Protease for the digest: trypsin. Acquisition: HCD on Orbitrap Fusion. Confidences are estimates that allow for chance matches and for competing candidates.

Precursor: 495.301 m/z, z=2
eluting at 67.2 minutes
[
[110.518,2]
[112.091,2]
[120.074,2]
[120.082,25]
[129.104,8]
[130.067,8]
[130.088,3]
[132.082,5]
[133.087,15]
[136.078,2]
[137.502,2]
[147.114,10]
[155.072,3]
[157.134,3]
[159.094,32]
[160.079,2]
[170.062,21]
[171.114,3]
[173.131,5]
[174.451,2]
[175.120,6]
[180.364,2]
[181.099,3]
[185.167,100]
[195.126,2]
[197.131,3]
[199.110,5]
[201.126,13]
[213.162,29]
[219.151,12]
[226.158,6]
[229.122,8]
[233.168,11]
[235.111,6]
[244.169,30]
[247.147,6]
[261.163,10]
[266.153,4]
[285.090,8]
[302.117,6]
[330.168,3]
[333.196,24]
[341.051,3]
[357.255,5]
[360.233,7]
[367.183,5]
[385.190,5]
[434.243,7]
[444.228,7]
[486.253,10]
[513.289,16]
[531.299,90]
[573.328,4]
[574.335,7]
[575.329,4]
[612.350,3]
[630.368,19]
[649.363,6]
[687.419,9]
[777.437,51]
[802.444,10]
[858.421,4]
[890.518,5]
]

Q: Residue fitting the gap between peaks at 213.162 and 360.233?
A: Measured gap 147.071 versus residue mass 147.068: a match to phenylalanine (F).

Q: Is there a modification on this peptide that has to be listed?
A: Modifications to report: none.

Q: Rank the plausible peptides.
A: VIFVPTWK, near certain

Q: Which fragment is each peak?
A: 120.082 imm(F), 129.104 y1-H2O, 130.088 y1-NH3, 147.114 y1, 159.094 imm(W), 171.114 internal-PT-CO, 181.099 internal-PT-H2O, 185.167 a2, 197.131 internal-VP, 199.110 internal-PT, 213.162 b2, 219.151 internal-FV-CO, 233.168 internal-IF-CO, 247.147 internal-FV, 261.163 internal-IF, 266.153 y4++, 333.196 y2, 360.233 b3, 367.183 internal-PTW-H2O, 385.190 internal-PTW, 434.243 y3, 513.289 y4-H2O, 531.299 y4, 612.350 y5-H2O, 630.368 y5, 777.437 y6, 890.518 y7